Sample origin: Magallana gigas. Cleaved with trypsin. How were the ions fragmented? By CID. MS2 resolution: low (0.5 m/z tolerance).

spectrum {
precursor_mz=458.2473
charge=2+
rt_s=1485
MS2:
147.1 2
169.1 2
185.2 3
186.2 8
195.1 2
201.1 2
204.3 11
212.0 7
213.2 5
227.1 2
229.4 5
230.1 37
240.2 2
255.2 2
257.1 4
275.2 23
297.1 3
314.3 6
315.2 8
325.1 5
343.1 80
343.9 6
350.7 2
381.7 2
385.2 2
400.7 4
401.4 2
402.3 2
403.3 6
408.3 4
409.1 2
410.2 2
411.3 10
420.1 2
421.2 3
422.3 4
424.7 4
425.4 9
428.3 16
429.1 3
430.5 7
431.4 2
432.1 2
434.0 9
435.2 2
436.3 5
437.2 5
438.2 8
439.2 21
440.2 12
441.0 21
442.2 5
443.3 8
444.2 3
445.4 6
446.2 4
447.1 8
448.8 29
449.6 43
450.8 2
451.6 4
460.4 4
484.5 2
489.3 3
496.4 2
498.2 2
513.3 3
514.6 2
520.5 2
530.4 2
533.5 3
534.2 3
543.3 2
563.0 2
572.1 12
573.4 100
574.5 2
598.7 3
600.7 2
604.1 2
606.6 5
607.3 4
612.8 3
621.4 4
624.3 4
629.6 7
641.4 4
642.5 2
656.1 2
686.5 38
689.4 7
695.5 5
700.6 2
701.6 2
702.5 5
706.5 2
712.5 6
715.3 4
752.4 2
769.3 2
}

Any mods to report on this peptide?
No modifications to list.

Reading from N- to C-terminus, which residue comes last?
Residue: lysine (K).

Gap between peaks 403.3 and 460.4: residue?
The distance between the peaks is 57.1, which fits the residue mass of glycine (G), 57.0.

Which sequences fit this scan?
DNLIGQAGK (firm, 99%)

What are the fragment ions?
147.1 [y1], 186.2 [y2-H2O], 204.3 [y2], 230.1 [b2], 275.2 [y3], 315.2 [a3], 343.1 [b3], 403.3 [y4], 428.3 [a4], 439.2 [b4-NH3], 443.3 [y5-NH3], 444.2 [y5-NH3 iso1], 449.6 [p-H2O(2+)], 460.4 [y5], 513.3 [b5], 573.4 [y6], 574.5 [y6 iso1], 624.3 [b6-NH3], 641.4 [b6], 642.5 [b6 iso1], 686.5 [y7], 712.5 [b7], 769.3 [b8]

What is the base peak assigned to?
m/z 573.4 = y6; the last 6 residues (IGQAGK), charge 1+.

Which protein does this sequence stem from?
Uncharacterized protein (A0A8W8N5J1), residues 147 to 155 (not unique: other genes encoding it, 1).

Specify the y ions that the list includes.
y1, y2, y3, y4, y5, y6 and y7.